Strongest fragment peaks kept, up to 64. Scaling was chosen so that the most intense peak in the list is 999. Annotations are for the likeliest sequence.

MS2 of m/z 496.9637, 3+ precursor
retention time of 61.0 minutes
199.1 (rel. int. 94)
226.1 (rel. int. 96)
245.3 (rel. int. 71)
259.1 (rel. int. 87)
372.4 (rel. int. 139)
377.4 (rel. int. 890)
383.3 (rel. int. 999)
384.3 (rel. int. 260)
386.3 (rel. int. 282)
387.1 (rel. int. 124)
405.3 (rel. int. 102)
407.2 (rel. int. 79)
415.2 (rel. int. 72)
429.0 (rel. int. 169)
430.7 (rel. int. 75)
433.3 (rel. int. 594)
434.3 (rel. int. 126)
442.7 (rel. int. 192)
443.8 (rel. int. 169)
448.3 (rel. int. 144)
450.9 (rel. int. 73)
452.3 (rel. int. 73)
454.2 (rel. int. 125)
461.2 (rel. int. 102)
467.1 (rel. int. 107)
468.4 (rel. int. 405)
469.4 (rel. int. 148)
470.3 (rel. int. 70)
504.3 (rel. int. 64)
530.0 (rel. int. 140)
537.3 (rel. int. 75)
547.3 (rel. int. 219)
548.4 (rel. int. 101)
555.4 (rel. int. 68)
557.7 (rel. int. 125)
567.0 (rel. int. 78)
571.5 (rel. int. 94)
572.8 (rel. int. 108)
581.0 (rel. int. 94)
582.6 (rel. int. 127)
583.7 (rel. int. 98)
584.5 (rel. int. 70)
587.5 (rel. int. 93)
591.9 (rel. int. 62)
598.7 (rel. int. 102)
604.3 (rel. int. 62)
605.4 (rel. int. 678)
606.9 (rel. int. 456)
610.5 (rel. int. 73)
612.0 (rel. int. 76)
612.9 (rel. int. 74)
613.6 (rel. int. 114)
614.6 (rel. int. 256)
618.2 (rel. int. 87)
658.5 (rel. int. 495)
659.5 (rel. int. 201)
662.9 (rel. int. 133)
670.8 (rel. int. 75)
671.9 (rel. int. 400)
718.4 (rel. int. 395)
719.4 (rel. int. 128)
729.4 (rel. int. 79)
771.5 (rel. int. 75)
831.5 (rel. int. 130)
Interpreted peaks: y4 504.3; y5 +T 605.4; y6 +I 718.4; y7 +L 831.5; b3 +RYL 433.3; b5 +PK 658.5; b6 +L 771.5; b6++ 386.3; b9++ +ITK 557.7; b10++ +V 606.9; b11++ +E 671.9; b6-H2O++ 377.4; a3 or b10+++ 405.3; b3 M+1 434.3; b5 M+1 659.5; y6 M+1 719.4
Suggested sequence: RYLPKLITKVEE - 0.99
Modified residues: none | Theoretical neutral mass: 1487.8712 Da | Matched intensity: 44% | Backbone bonds with an ion: 8 of 11 | Protein match: Sulfite reductase [NADPH] subunit beta (sir1, Q1K9C2) | Neutral mass: 1487.869 Da | Residues whose order the peaks leave open: R1-L3, P4-K5

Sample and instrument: The sample comes from Schizosaccharomyces pombe OY26. Sample details: strain: oy26; material: whole cell lysate; extract: in-gel digest with GluC. The proteins had been digested by Glu-C. The peptide ions were fragmented by CID; the mass spectrometer was LTQ Orbitrap Elite. Fragments were measured at unit resolution, so match them within 0.5 m/z.